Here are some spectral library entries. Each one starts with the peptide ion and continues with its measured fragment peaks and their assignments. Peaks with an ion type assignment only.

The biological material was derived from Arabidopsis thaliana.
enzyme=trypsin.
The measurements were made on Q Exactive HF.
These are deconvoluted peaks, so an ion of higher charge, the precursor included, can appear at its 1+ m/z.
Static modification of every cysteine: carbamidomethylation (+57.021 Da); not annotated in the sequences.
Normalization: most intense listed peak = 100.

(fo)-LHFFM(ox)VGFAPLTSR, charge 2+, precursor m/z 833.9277
mass=120.081, height=15 [immonium F]; mass=175.119, height=10 [y1]; mass=183.149, height=7 [internal PL-CO]; mass=211.144, height=6 [internal PL]; mass=215.138, height=2 [internal LT];
mass=251.150, height=24 [a2]; mass=261.135, height=11 [b2-H2O]; mass=262.150, height=7 [y2]; mass=279.145, height=100 [b2]; mass=363.199, height=5 [y3];
mass=398.218, height=8 [a3]; mass=408.203, height=7 [b3-H2O]; mass=426.212, height=49 [b3]; mass=545.283, height=6 [a4]; mass=555.267, height=4 [b4-H2O];
mass=573.275, height=15 [b4]; mass=573.338, height=16 [y5]; mass=644.372, height=14 [y6]; mass=656.321, height=9 [b5-CH4SO]; mass=702.304, height=6 [b5-H2O];
mass=720.316, height=28 [b5]; mass=763.386, height=5 [y13²⁺]; mass=791.440, height=9 [y7]; mass=801.375, height=2 [b6-H2O]; mass=819.386, height=14 [b6];
mass=848.463, height=70 [y8]; mass=876.410, height=7 [b7]; mass=947.530, height=34 [y9]; mass=995.479, height=2 [a8]; mass=1023.468, height=5 [b8];
mass=1030.565, height=28 [y10-CH4SO]; mass=1177.633, height=37 [y11-CH4SO]; mass=1241.633, height=36 [y11]; mass=1324.701, height=27 [y12-CH4SO]; mass=1388.700, height=26 [y12]
Confidence: highly likely, 85%

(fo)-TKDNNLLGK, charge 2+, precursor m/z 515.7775
mass=84.081, height=40 [immonium K-NH3]; mass=86.097, height=100 [immonium L/I]; mass=129.102, height=93 [y1-H2O]; mass=130.086, height=17 [y1-NH3]; mass=147.113, height=41 [y1];
mass=186.124, height=18 [y2-H2O]; mass=187.109, height=6 [y2-NH3]; mass=204.134, height=84 [y2]; mass=230.150, height=6 [a2]; mass=240.134, height=15 [b2-H2O];
mass=258.145, height=7 [b2]; mass=317.218, height=27 [y3]; mass=355.161, height=5 [b3-H2O]; mass=506.776, height=15 [parent-H2O²⁺]; mass=507.271, height=14 [parent-NH3²⁺];
mass=584.227, height=6 [b5-NH3]; mass=658.391, height=10 [y6]; mass=697.312, height=8 [b6-NH3]; mass=773.415, height=31 [y7]; mass=901.518, height=9 [y8]
Confidence: highly likely, 85%